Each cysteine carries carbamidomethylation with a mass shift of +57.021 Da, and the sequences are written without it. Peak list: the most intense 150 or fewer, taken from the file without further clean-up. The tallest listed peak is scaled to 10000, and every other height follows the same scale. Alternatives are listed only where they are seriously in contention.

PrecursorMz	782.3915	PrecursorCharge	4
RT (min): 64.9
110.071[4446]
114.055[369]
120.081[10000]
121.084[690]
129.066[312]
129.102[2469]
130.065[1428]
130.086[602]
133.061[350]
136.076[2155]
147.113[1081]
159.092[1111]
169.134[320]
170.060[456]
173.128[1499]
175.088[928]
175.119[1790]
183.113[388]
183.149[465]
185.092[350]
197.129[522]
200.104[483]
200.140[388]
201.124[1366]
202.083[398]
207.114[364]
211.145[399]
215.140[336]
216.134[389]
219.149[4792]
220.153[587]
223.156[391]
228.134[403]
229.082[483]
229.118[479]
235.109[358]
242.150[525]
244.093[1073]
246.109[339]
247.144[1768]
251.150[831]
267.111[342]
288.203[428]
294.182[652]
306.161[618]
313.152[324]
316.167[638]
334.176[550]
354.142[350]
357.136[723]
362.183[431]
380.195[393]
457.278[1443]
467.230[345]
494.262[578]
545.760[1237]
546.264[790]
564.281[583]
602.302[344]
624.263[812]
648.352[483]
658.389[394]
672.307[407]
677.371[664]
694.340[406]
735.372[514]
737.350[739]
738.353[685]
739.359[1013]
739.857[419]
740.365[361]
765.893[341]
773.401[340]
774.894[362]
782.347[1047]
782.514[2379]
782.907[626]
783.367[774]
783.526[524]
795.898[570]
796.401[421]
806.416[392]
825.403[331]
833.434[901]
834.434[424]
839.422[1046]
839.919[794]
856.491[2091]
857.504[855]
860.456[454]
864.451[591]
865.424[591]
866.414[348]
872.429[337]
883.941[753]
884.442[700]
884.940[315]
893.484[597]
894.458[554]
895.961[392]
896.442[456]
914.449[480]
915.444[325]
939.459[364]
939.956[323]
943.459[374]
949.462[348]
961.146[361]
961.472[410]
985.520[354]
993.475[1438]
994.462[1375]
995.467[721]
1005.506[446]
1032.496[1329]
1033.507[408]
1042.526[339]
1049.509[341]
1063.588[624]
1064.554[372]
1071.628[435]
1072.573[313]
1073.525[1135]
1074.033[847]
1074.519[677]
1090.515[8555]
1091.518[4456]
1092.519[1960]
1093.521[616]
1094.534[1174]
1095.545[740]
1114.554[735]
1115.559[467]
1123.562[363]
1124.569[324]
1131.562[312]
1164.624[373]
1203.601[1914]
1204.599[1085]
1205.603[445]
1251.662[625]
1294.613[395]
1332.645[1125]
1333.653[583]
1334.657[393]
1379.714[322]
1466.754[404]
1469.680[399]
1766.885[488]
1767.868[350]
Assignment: VFSLSNSFVHLEPLSHELPCGQTQMIR 99%
PTMs: only the fixed ones | Chemical formula: C138H216N38O41S2 | Mass error: -1.8 ppm | Intensity explained: 53% | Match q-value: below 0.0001 | Source protein: Alpha-2-macroglobulin (A2M, G1SQ70) | Protein positions: 451-477 | Organism: Oryctolagus cuniculus | Observed mass: 3125.537 Da
Peaks accounted for: 110.071 H immonium, 120.081 F immonium, 121.084 F immonium isotope, 173.128 int SL-CO, 175.119 y1, 183.113 int SL-H2O, 183.149 int PL-CO, 201.124 int SL, 202.083 int SN, 207.114 int FS-CO, 211.145 int PL, 219.149 a2, 220.153 a2 isotope, 223.156 int HL-CO, 235.109 int FS, 247.144 b2, 251.150 int HL, 267.111 int HE, 288.203 y2, 316.167 b3-H2O, 334.176 b3, 354.142 int SHE, 380.195 y6-NH3 2+, 545.760 y9 2+, 546.264 y9 2+ isotope, 564.281 int PLSHE, 602.302 y10 2+, 648.352 y5, 735.372 b7, 833.434 y7, 834.434 y7 isotope, 865.424 b8-NH3, 883.941 y15 2+, 884.442 y15 2+ isotope, 884.940 y15 2+ 2nd isotope, 939.459 y16-H2O 2+, 939.956 y16-H2O 2+ isotope, 993.475 y8, 1073.525 y18 2+, 1074.033 y18 2+ isotope, 1090.515 y9, 1091.518 y9 isotope, 1092.519 y9 2nd isotope, 1093.521 y9 3rd isotope, 1114.554 y19-NH3 2+, 1203.601 y10, 1204.599 y10 isotope, 1205.603 y10 2nd isotope, 1332.645 y11, 1333.653 y11 isotope, 1334.657 y11 2nd isotope, 1469.680 y12, 1766.885 y15

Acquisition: Species of origin: Oryctolagus cuniculus. The sample: material: brain-derived extracellular vesicles. For digestion, trypsin was used. Run on Orbitrap Exploris 240.